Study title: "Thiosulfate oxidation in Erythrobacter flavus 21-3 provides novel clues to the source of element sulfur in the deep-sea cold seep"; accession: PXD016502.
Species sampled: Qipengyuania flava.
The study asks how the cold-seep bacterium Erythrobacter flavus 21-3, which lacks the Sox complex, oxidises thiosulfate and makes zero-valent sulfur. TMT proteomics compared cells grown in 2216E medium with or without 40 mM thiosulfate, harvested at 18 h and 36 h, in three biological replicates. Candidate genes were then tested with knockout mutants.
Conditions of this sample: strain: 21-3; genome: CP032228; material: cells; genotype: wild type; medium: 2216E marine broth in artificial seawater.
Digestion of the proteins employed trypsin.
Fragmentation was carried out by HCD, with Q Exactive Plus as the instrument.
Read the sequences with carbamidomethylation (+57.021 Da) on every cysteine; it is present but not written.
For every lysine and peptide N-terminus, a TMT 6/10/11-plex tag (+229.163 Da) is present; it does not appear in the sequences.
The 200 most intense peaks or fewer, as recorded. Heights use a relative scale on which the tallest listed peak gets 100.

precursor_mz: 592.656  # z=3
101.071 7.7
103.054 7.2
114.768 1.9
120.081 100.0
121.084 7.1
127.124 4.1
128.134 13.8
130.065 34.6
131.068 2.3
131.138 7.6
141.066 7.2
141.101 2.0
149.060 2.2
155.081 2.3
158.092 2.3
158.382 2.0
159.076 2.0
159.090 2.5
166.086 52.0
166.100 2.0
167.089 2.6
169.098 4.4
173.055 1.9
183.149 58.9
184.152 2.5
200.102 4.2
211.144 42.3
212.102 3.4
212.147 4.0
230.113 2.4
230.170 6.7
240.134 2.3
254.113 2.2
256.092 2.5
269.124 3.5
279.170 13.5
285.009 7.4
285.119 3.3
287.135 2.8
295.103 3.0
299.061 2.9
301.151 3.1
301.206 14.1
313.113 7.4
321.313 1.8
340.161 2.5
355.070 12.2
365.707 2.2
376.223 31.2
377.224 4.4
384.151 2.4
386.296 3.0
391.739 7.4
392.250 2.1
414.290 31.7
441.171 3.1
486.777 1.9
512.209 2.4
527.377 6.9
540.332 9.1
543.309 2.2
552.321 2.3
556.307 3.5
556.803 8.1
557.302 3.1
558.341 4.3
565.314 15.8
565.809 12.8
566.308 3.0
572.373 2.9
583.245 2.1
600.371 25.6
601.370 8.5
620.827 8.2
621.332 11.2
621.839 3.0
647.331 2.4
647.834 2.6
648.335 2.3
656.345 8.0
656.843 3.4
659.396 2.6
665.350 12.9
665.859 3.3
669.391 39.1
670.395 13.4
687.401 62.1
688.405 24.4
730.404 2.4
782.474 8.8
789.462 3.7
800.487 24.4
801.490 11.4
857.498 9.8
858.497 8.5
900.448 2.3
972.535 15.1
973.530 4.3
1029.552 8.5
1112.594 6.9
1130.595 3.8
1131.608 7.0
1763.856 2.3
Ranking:
#1 ALWSLGDGTQAAPLF | confident
Mods: only the fixed ones | Formula: C80[13C]4H127N18[15N]O23 | Monoisotopic mass: 1774.9457 Da | Backbone bonds with an ion: 12 of 14 | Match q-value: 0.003 | Specificity: one end was not made by the enzyme
What each peak is: 166.086: y1, 279.170: y2, 376.223: y3, 301.206: b1, 414.290: b2, 600.371: b3, 687.401: b4, 800.487: b5, 857.498: b6, 972.535: b7, 1029.552: b8, 1130.595: b9, 669.391: b4-H2O, 782.474: b5-H2O, 1112.594: b9-H2O, 386.296: a2, 572.373: a3, 141.066: internal GT-H2O, 141.101: internal AP-CO, 159.076: internal GT, 169.098: internal AP, 173.055: internal GD, 183.149: internal PL-CO, 200.102: internal QA, 211.144: internal PL, 212.102: internal TQ-H2O, 230.113: internal TQ, 240.134: internal AAP, 269.124: internal GTQ-H2O, 287.135: internal GTQ, 301.151: internal TQA, 101.071: imm Q, 120.081: imm F, 159.090: imm W, 230.170: cleaved tag, 127.124: reporter ion, 128.134: reporter ion, 131.138: reporter ion, 121.084: imm F isotope, 167.089: y1 isotope, 184.152: internal PL-CO isotope, 212.147: internal PL isotope, 377.224: y3 isotope, 601.370: b3 isotope, 670.395: b4-H2O isotope, 688.405: b4 isotope, 801.490: b5 isotope, 858.497: b6 isotope, 973.530: b7 isotope